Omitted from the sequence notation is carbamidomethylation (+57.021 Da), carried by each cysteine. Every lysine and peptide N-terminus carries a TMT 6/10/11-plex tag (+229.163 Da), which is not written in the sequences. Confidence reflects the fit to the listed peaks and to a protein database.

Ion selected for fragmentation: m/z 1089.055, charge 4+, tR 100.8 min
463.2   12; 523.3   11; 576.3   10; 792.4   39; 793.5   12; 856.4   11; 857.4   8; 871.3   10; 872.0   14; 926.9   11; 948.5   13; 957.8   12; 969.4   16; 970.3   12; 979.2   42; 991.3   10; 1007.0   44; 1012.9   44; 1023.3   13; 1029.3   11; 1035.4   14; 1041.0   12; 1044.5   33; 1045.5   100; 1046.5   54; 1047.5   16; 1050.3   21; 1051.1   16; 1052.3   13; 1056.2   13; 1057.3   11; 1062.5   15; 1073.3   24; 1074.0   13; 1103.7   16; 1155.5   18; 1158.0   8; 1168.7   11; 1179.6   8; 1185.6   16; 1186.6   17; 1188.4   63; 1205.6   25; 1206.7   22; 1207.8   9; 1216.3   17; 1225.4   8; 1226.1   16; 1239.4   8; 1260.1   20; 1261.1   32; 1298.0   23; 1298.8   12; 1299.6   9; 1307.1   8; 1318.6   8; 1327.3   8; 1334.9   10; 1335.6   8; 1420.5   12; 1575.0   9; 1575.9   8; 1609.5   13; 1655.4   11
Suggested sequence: VGNVQELSELSEQVLETLHDAM[+15.9949]HETLCPGVTDISK - 99%
Calculated mass: 4352.1922 Da | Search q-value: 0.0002 | Stretches of unproven order: V1-E6, S8-E12, Q13-V14, L15-D20, H23-E24, G29-V30, T31-D32, S34-K35
Peak identities: 463.2 is y2, 523.3 is y8++, 576.3 is y3, 792.4 is y5, 793.5 is y5 13C, 856.4 is b6, 857.4 is b6 13C, 948.5 is y7, 969.4 is b7, 970.3 is b7 13C, 979.2 is b24+++, 1012.9 is b25+++, 1045.5 is y8, 1046.5 is y8 13C, 1050.3 is b26+++, 1103.7 is b27+++, 1185.6 is b9 or y19++, 1205.6 is y9, 1206.7 is y9 13C, 1225.4 is b20++, 1260.1 is b32+++, 1261.1 is b21++, 1307.1 is y21++, 1318.6 is y10, 1334.9 is b22++, 1420.5 is y23++, 1575.0 is b26++

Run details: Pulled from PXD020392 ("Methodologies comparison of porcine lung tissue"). Source organism: Sus scrofa domesticus. Peptides were produced with trypsin as the protease. The measurements used Orbitrap Fusion Lumos as the mass spectrometer and CID for fragmentation. Low-resolution MS/MS; allow 0.5 m/z on fragment masses.